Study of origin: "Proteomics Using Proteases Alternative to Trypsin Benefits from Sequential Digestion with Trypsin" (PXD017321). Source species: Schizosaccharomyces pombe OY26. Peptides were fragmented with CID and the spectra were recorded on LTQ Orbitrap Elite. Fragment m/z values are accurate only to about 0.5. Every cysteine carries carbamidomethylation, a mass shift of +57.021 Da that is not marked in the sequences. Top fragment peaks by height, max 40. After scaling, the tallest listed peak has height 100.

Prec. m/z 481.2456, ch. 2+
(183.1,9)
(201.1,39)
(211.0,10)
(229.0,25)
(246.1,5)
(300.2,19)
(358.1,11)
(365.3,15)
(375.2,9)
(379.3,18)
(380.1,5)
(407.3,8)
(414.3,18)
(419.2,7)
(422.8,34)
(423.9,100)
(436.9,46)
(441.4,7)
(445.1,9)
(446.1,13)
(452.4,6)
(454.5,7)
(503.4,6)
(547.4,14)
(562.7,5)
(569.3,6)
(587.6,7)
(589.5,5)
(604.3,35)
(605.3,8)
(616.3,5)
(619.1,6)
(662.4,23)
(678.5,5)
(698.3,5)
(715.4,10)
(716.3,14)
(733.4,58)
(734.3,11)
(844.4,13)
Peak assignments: {"y2": 246.1, "y3": 375.2, "y4": 503.4, "y5": 604.3, "y6": 733.4, "y7 2+": 423.9, "b2": 229.0, "b3": 358.1, "b6": 716.3, "b7": 844.4, "b7 2+": 422.8, "y6-H2O": 715.4, "b2-H2O": 211.0, "b5-H2O": 569.3, "b6-H2O": 698.3, "a2": 201.1, "y5 iso1": 605.3, "y6 iso1": 734.3}
Peptide call: DLETQEKV 0.99
Precursor error: +0.3 ppm
Matched intensity: 61%
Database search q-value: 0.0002
Residues whose order the peaks leave open: none